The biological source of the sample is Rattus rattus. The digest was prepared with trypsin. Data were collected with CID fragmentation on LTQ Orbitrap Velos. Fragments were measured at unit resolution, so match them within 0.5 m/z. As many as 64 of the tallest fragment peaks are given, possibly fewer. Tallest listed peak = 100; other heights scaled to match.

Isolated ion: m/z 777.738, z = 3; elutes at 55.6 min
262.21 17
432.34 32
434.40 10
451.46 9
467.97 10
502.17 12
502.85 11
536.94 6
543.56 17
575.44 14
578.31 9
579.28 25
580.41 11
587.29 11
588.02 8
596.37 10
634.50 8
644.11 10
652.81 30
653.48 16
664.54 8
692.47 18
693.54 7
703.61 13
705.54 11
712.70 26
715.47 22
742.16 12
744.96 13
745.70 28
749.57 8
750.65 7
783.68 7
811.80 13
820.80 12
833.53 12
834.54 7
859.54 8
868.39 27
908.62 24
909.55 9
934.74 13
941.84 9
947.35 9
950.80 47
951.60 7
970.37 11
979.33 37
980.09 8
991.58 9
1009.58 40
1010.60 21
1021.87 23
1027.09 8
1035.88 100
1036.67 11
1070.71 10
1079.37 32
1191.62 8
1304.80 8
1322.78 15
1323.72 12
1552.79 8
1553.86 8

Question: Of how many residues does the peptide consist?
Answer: It has 19 residues.

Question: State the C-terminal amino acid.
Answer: R, that is, arginine.

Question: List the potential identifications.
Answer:
1. [iTRAQ8plex]-ESLAQTSSTITESLM[Oxidation]GISR (confidence 99%)

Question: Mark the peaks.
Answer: y2 at 262.21, y4 at 432.34, y5 at 579.28, y6 at 692.47, y8 at 908.62, y9 at 1009.58, b1 at 434.40, b3 at 634.50, b4 at 705.54, b5 at 833.53, b6 at 934.74, b6^2 at 467.97, b10 at 1322.78, b11^2 at 712.70, b12 at 1552.79, b13^2 at 820.80, b15^2 at 950.80, b16^2 at 979.33, b17^2 at 1035.88, b18^2 at 1079.37, y9-18 at 991.58, b9-18^2 at 596.37, b10-18 at 1304.80, b10-18^2 at 652.81, b11-18^2 at 703.61, y5 M+1 at 580.41, y6 M+1 at 693.54, b5 M+1 at 834.54, y8 M+1 at 909.55, y9 M+1 at 1010.60, b10 M+1 at 1323.72, b12 M+1 at 1553.86